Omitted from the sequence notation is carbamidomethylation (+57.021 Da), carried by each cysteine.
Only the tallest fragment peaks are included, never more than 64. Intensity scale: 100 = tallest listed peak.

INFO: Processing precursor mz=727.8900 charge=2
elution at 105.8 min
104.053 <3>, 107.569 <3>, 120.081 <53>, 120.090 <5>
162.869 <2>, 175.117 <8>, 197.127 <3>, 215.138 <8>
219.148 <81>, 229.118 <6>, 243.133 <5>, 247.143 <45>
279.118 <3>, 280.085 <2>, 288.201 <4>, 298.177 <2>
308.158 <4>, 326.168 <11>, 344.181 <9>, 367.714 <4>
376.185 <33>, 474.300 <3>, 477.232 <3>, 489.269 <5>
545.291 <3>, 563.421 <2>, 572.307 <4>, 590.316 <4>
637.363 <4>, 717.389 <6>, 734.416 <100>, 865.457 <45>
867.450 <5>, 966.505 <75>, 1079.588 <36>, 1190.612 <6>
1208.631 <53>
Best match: FVELTMPYSVIR (99%)
Molecular formula: C68H107N15O18S | Calculated mass: 1453.7639 Da | Error: +1.0 ppm | Share of listed intensity explained: 95% | Bonds covered: 9 of 11 | Cleavage: one end was not made by the enzyme | Residues the ladder does not order: F1-V2, S9-V10
Identified fragments:
104.053 <3> imm(M), 107.569 <3> none, 120.081 <53> imm(F), 120.090 <5> none
162.869 <2> none, 175.117 <8> y1, 197.127 <3> internal LT-18, 215.138 <8> internal LT
219.148 <81> a2, 229.118 <6> internal VE, 243.133 <5> internal EL, 247.143 <45> b2
279.118 <3> none, 280.085 <2> none, 288.201 <4> y2, 298.177 <2> none
308.158 <4> none, 326.168 <11> internal ELT-18, 344.181 <9> internal ELT, 367.714 <4> y6(2+)
376.185 <33> b3, 474.300 <3> y4, 477.232 <3> none, 489.269 <5> b4
545.291 <3> none, 563.421 <2> none, 572.307 <4> b5-18, 590.316 <4> b5
637.363 <4> y5, 717.389 <6> y6-17, 734.416 <100> y6, 865.457 <45> y7
867.450 <5> none, 966.505 <75> y8, 1079.588 <36> y9, 1190.612 <6> y10-18
1208.631 <53> y10

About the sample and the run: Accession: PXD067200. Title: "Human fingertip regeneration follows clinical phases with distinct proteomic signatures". The biological material was derived from Homo sapiens. Sample conditions: material: wound fluid; clinical group: fingertip amputation wound; treatment: silicone finger cap. Digestion enzyme: trypsin. Analysis was carried out on Q Exactive HF.